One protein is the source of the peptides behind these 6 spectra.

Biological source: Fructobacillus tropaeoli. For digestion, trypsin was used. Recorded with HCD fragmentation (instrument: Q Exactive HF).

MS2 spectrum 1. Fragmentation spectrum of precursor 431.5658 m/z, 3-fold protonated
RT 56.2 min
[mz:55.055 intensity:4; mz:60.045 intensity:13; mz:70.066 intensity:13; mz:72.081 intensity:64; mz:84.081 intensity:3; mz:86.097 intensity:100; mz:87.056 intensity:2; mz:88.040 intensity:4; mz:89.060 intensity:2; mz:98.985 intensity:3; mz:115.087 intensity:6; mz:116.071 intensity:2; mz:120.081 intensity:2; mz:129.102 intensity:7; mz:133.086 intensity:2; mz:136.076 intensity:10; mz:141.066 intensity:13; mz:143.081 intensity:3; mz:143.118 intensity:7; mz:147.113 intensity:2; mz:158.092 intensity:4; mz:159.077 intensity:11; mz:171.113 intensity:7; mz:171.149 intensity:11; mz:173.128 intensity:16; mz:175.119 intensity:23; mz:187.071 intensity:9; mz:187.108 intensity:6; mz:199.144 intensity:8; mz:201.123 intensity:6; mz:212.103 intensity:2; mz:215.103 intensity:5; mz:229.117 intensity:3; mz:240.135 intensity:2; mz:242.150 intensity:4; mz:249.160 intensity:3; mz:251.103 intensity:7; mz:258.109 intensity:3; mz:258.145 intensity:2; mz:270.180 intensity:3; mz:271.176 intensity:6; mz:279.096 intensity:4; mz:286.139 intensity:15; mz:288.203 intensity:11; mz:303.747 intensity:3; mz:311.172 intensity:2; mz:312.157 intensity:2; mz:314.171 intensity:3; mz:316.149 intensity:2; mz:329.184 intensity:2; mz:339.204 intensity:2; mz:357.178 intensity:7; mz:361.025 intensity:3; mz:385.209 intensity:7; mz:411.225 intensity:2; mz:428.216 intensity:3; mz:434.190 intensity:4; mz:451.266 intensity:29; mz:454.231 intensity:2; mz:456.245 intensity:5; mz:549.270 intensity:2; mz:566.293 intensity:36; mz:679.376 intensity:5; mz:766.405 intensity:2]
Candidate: ADVVAASLDYLR (99%)
Annotation: [(175.12, "y1"), (288.20, "y2"), (451.27, "y3"), (566.29, "y4"), (679.38, "y5"), (766.41, "y6"), (187.07, "b2"), (286.14, "b3"), (385.21, "b4"), (456.25, "b5"), (158.09, "y1-NH3"), (271.18, "y2-NH3"), (549.27, "y4-NH3"), (159.08, "a2"), (258.15, "a3"), (115.09, "int. AA-CO"), (143.08, "int. AA"), (143.12, "int. VA-CO"), (171.11, "int. VA"), (171.15, "int. VV-CO"), (173.13, "int. SL-CO"), (187.11, "int. DV-CO"), (199.14, "int. VV"), (201.12, "int. SL"), (215.10, "int. DV"), (229.12, "int. LD"), (242.15, "int. VAA"), (251.10, "int. DY-CO"), (270.18, "int. VVA"), (279.10, "int. DY"), (314.17, "int. DVV"), (316.15, "int. SLD"), (329.18, "int. VAAS"), (60.05, "imm(S)"), (72.08, "imm(V)"), (86.10, "imm(L/I)"), (88.04, "imm(D)"), (136.08, "imm(Y)")]

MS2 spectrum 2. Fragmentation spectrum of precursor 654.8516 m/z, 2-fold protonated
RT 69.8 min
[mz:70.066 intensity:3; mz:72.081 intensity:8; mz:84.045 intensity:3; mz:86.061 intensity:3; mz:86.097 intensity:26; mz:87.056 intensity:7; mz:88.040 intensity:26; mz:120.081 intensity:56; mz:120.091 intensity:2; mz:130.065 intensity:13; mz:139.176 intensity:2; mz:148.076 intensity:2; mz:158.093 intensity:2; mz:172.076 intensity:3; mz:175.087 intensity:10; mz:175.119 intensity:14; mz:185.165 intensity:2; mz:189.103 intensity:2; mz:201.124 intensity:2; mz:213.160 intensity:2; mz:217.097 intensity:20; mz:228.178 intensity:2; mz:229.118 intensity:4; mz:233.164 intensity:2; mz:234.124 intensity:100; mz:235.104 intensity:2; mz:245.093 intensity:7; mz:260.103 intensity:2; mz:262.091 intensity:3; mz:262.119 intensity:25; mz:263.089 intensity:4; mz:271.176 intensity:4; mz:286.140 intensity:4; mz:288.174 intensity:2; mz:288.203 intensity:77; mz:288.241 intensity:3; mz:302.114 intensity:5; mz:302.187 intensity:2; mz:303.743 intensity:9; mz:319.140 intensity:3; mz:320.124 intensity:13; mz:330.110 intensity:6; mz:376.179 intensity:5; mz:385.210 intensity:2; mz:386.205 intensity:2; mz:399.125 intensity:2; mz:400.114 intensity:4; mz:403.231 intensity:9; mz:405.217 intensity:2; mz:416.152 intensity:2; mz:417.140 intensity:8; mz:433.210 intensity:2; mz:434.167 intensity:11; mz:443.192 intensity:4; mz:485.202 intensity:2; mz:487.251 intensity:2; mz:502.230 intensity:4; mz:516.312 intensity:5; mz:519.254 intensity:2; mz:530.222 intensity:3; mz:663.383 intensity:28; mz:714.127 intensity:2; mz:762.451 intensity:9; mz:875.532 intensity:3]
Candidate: NFGDLVFIDLR (99%)
Annotation: [(175.12, "y1"), (288.20, "y2"), (403.23, "y3"), (516.31, "y4"), (663.38, "y5"), (762.45, "y6"), (875.53, "y7"), (262.12, "b2"), (319.14, "b3"), (434.17, "b4"), (158.09, "y1-NH3"), (271.18, "y2-NH3"), (386.21, "y3-NH3"), (245.09, "b2-NH3"), (302.11, "b3-NH3"), (416.15, "b4-H2O"), (417.14, "b4-NH3"), (530.22, "b5-NH3"), (87.06, "a1"), (234.12, "a2"), (185.17, "int. LV-CO"), (201.12, "int. DL-CO"), (213.16, "int. LV"), (229.12, "int. DL"), (286.14, "int. GDL"), (320.12, "int. FGD"), (385.21, "int. GDLV"), (433.21, "int. FGDL"), (72.08, "imm(V)"), (86.10, "imm(L/I)"), (88.04, "imm(D)"), (120.08, "imm(F)")]

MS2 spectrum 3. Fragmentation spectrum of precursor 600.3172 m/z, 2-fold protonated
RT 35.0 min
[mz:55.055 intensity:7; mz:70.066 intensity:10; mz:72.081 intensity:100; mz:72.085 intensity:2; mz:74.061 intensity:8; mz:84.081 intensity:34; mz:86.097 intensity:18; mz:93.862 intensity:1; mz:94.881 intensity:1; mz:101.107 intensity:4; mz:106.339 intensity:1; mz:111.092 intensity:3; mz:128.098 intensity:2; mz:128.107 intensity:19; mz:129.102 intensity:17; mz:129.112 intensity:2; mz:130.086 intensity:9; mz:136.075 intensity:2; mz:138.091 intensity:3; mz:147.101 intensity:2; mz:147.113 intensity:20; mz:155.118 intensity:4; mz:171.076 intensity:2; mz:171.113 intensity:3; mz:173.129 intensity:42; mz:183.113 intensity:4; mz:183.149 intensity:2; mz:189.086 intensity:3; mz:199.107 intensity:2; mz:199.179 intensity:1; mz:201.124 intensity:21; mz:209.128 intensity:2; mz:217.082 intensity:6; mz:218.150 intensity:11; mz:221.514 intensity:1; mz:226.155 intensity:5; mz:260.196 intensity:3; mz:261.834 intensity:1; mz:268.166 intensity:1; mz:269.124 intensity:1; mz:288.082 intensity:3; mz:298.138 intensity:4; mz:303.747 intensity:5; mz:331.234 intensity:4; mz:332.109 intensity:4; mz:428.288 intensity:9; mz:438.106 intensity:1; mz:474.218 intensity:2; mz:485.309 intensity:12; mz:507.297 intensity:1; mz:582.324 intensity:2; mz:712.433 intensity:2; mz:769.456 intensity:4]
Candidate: VTDDGLNGPIAK (99%)
Annotation: [(147.11, "y1"), (218.15, "y2"), (331.23, "y3"), (428.29, "y4"), (485.31, "y5"), (712.43, "y7"), (769.46, "y8"), (201.12, "b2"), (129.10, "y1-H2O"), (130.09, "y1-NH3"), (582.32, "y6-NH3"), (183.11, "b2-H2O"), (298.14, "b3-H2O"), (173.13, "a2"), (171.11, "int. GL"), (189.09, "int. TD-CO"), (217.08, "int. TD"), (268.17, "int. GPI"), (269.12, "int. NGP"), (288.08, "int. DDG"), (332.11, "int. TDD"), (70.07, "imm(P)"), (72.08, "imm(V)"), (74.06, "imm(T)"), (84.08, "imm(K-NH3)"), (86.10, "imm(L/I)"), (101.11, "imm(K)")]

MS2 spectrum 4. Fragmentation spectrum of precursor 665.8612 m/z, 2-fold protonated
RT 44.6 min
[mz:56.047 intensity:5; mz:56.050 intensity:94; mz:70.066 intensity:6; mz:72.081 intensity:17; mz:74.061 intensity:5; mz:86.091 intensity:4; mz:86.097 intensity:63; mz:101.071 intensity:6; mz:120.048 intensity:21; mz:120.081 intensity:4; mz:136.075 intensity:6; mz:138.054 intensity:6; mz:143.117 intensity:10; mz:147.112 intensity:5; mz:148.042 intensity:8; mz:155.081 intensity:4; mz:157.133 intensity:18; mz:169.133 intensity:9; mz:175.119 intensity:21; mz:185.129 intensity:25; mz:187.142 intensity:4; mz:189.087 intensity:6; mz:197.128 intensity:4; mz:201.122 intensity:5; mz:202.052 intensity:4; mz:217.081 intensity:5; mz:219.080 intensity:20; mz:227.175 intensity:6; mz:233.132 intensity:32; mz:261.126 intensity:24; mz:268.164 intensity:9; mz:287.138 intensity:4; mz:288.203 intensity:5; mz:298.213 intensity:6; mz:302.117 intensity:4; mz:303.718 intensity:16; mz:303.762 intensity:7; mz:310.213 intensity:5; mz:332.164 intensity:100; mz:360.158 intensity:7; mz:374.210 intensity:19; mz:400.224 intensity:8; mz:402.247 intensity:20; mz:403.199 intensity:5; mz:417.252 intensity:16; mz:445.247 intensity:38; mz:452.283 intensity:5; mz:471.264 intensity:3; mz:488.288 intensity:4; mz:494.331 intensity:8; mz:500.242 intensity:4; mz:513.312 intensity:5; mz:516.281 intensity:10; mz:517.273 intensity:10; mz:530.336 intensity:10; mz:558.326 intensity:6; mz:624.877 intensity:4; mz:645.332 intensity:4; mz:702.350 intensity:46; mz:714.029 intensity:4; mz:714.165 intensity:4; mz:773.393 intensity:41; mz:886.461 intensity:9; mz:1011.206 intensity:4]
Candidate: LAM(+15.99)LLAGQDNIR (99%)
Annotation: [(175.12, "y1"), (288.20, "y2"), (402.25, "y3"), (517.27, "y4"), (645.33, "y5"), (702.35, "y6"), (773.39, "y7"), (185.13, "b2"), (332.16, "b3"), (445.25, "b4"), (558.33, "b5"), (500.24, "y4-NH3"), (268.16, "b3-CH4SO"), (494.33, "b5-CH4SO"), (157.13, "a2"), (417.25, "a4"), (530.34, "a5"), (219.08, "int. AM(+15.99)"), (227.18, "int. LL"), (233.13, "int. M(+15.99)L-CO"), (261.13, "int. M(+15.99)L"), (298.21, "int. LLA"), (374.21, "int. M(+15.99)LL"), (86.10, "imm(L/I)"), (101.07, "imm(Q)")]

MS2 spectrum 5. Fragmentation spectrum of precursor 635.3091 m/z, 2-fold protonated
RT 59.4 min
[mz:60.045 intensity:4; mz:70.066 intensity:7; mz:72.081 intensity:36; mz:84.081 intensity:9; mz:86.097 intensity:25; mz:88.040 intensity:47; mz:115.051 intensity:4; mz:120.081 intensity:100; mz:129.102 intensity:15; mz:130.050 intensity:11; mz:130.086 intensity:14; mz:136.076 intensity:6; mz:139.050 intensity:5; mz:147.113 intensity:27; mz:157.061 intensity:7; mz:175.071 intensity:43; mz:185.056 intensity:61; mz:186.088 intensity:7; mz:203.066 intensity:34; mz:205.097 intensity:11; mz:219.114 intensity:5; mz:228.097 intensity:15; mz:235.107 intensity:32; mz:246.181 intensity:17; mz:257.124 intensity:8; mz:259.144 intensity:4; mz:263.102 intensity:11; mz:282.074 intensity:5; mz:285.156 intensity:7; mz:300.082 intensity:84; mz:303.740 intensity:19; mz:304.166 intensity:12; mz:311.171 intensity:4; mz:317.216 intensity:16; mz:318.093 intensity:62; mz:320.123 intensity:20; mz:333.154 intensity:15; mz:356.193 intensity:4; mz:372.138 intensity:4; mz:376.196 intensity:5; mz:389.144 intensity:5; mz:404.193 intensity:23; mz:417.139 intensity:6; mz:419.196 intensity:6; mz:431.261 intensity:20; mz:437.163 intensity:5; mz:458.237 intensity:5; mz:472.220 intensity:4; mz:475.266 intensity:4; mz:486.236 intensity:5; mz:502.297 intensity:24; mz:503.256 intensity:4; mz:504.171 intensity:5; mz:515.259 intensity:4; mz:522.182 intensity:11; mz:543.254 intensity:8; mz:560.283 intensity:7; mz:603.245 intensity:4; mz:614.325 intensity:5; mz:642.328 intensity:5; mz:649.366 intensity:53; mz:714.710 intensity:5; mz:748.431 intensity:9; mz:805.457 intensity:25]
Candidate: DSDFGVFANAVK (99%)
Annotation: [(147.11, "y1"), (246.18, "y2"), (317.22, "y3"), (431.26, "y4"), (502.30, "y5"), (649.37, "y6"), (748.43, "y7"), (805.46, "y8"), (203.07, "b2"), (318.09, "b3"), (522.18, "b5"), (129.10, "y1-H2O"), (130.09, "y1-NH3"), (185.06, "b2-H2O"), (300.08, "b3-H2O"), (504.17, "b5-H2O"), (603.25, "b6-H2O"), (88.04, "a1"), (175.07, "a2"), (186.09, "int. AN"), (205.10, "int. FG"), (219.11, "int. FA"), (235.11, "int. DF-CO"), (257.12, "int. ANA"), (263.10, "int. DF"), (285.16, "int. NAV"), (304.17, "int. FGV"), (320.12, "int. DFG"), (333.15, "int. FAN"), (356.19, "int. ANAV"), (404.19, "int. FANA"), (60.05, "imm(S)"), (72.08, "imm(V)"), (84.08, "imm(K-NH3)"), (120.08, "imm(F)")]

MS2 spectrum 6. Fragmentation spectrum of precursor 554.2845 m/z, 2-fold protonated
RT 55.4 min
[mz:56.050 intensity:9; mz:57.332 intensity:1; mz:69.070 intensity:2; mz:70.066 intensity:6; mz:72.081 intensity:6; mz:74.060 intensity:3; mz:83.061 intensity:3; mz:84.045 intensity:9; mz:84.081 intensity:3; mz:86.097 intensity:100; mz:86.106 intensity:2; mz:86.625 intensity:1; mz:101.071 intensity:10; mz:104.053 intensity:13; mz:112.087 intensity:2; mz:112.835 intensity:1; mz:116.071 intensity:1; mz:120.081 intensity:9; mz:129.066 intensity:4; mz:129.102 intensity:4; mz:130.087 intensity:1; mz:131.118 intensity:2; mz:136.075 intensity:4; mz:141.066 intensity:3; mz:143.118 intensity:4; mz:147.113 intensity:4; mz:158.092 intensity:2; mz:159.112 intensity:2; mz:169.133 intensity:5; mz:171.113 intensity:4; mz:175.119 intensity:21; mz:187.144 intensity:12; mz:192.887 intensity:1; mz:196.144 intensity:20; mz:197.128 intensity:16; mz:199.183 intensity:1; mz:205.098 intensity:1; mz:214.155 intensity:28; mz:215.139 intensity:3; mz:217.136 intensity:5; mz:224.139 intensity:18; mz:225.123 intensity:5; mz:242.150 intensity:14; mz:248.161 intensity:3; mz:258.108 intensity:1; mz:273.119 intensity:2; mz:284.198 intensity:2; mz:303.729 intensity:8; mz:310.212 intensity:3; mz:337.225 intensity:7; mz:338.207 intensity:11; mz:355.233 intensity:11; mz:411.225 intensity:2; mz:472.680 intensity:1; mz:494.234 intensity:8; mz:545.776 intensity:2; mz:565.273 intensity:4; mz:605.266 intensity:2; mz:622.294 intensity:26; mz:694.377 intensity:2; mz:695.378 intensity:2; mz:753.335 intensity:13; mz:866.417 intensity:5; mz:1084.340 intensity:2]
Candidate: QLLMGAGFDR (99%)
Annotation: [(175.12, "y1"), (494.23, "y4"), (565.27, "y5"), (622.29, "y6"), (753.34, "y7"), (866.42, "y8"), (242.15, "b2"), (355.23, "b3"), (158.09, "y1-NH3"), (273.12, "y2-NH3"), (605.27, "y6-NH3"), (224.14, "b2-H2O"), (225.12, "b2-NH3"), (337.23, "b3-H2O"), (338.21, "b3-NH3"), (101.07, "a1"), (214.16, "a2"), (545.78, "precursor-NH3++"), (129.07, "int. GA"), (205.10, "int. GF"), (84.05, "imm(Q-NH3)"), (86.10, "imm(L/I)"), (104.05, "imm(M)"), (112.09, "imm(R-NH3)"), (120.08, "imm(F)")]

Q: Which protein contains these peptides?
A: Aspartate--tRNA(Asp/Asn) ligase (aspS, A0ABM9MLX5).

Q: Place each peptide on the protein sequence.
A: NFGDLVFIDLR (30-40), QLLMGAGFDR (202-211), DSDFGVFANAVK (306-317), VTDDGLNGPIAK (359-370), ADVVAASLDYLR (399-410), LAMLLAGQDNIR (542-553).

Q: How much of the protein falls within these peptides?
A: 69 out of 594 residues (12%).